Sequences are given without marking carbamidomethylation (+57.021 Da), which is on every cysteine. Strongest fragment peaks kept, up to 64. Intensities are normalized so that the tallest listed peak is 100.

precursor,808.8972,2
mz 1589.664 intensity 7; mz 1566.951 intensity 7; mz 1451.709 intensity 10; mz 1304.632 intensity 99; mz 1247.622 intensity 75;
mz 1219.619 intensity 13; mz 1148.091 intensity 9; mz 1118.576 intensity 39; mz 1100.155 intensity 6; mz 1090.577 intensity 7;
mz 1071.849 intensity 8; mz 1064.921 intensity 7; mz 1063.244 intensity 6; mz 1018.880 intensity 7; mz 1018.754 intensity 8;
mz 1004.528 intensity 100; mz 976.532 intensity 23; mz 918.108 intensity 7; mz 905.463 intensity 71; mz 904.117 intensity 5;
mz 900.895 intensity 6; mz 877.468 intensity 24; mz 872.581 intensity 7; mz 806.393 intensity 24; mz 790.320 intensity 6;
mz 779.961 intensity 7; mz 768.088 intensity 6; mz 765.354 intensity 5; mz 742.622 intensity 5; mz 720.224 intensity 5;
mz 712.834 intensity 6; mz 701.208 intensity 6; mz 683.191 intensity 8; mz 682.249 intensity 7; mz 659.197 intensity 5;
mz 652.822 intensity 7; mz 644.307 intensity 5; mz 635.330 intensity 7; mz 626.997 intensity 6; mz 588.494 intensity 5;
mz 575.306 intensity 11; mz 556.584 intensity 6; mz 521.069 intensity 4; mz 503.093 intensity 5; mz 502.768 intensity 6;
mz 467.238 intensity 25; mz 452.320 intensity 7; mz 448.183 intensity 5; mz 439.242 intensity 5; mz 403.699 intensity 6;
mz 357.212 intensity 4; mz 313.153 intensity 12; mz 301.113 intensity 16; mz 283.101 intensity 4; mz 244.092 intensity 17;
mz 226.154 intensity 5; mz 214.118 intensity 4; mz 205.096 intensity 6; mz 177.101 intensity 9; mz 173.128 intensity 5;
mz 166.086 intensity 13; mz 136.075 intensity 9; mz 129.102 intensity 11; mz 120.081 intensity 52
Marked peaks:
166.086	y_1 +F
313.153	y_2 +F
467.238	b_3 +RYF
635.330	b_5 +PA
806.393	b_7 +GN
403.699	b_7^2+
905.463	b_8 +V
1004.528	b_9 +V
502.768	b_9^2+
1118.576	b_10 +N
1247.622	b_11 +E
1304.632	b_12 +G
652.822	b_12^2+
1451.709	b_13 +F
644.307	b_12-NH3^2+
439.242	a_3
877.468	a_8
976.532	a_9
1090.577	a_10
1219.619	a_11
177.101	int(GF-CO)
205.096	int(GF)
214.118	int(NV)
244.092	int(NE)
283.101	int(NEG-H2O)
301.113	int(NEG)
448.183	int(NEGF)
120.081	immonium F
136.075	immonium Y
Proposed sequence: RYFPAGNVVNEGFF (99%)
Modified residues: none
Formula: C77H105N19O20
Monoisotopic mass: 1615.7783 Da
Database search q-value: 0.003
Source protein: Golgi-associated plant pathogenesis-related protein 1 (GLIPR2, Q9H4G4)
Protein positions: 132-145
Observed mass: 1615.780 Da

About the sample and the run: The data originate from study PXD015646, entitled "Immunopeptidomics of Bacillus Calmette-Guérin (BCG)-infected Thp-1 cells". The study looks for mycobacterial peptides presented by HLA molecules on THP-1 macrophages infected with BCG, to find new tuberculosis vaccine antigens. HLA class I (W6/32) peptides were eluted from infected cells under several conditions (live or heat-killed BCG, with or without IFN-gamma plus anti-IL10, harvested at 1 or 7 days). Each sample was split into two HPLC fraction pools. The sample: organism: Homo sapiens infected with Mycobacterium bovis BCG; strain: THP-1; material: macrophage-like cells (PMA-differentiated); treatment: infection with BCG-GFP; extract: HLA class I-bound peptides (W6/32 immunoprecipitation); fraction: pooled even HPLC fractions. No protease was used to prepare these peptides. Data were collected on Orbitrap Fusion Lumos.